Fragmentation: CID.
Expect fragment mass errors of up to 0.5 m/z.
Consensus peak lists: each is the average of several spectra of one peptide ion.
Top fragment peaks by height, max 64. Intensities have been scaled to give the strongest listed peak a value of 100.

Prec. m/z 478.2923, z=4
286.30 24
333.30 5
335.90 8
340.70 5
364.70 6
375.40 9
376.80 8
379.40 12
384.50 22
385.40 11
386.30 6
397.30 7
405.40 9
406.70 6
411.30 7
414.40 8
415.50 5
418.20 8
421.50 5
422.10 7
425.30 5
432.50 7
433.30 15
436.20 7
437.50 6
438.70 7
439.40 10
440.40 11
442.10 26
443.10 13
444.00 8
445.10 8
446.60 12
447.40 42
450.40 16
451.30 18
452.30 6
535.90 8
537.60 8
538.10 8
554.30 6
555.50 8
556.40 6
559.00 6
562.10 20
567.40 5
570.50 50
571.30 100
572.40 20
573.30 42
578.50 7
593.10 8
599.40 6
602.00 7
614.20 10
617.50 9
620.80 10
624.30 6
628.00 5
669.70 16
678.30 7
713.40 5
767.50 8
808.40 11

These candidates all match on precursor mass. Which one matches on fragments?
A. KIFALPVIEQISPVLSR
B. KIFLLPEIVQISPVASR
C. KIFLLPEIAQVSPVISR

A. A count of matched b and y ions gives 12 for A, 4 for B and 7 for C.

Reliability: 0.99
Peak labels:
  571.30 y5
  286.30 y5(2+)
  450.40 y8(2+)
  620.80 y11(2+)
  669.70 y12(2+)
  573.30 b5
  335.90 b6(2+)
  570.50 b10(2+)
  442.10 b8(2+) or b4-H2O
  572.40 y5 13C